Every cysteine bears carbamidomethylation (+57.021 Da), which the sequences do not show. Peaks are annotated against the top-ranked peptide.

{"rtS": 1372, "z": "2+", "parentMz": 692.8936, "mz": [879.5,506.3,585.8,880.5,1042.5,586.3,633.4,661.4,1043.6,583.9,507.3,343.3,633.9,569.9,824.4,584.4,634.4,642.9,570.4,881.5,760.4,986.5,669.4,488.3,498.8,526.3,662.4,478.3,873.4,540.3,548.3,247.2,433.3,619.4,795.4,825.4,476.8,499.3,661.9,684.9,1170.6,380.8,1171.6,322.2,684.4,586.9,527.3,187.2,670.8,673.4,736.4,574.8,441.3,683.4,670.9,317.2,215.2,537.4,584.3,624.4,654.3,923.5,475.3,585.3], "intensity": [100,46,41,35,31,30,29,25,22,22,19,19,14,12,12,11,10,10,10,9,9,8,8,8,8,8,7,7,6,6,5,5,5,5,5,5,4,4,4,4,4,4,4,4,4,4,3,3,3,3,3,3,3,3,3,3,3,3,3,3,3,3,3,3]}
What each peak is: y8+ at 879.5, b4+ at 506.3, y10++ at 585.8, y8+ M+1 at 880.5, y9+ at 1042.5, b11++ or y11-H2O++ at 633.4, y9+ M+1 at 1043.6, b4+ M+1 at 507.3, b3+ at 343.3, y6+ at 669.4, b4-H2O+ at 488.3, a4+ at 478.3, y5+ at 540.3, y10+ at 1170.6, a2+ at 187.2
Ranked matches:
- TLKYPIEHGIIT [0.99]
Chemical formula: C65H105N15O18; Bonds covered: 5 of 11; Neutral mass: 1383.773 Da; Specificity: one end was not made by the enzyme; Order not fixed by the main ion series: T1-L2, P5-I6, H8-T12

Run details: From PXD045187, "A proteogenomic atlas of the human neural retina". The biological source of the sample is Homo sapiens. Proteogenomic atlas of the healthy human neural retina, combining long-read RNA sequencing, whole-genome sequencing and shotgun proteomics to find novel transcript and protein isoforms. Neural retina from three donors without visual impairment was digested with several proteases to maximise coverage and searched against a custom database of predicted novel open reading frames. Sample conditions: material: neural retina; clinical group: healthy (no visual impairment). Protein digestion was performed with chymotrypsin. Note that the instrument was timsTOF Pro 2. Low-resolution MS/MS; allow 0.5 m/z on fragment masses.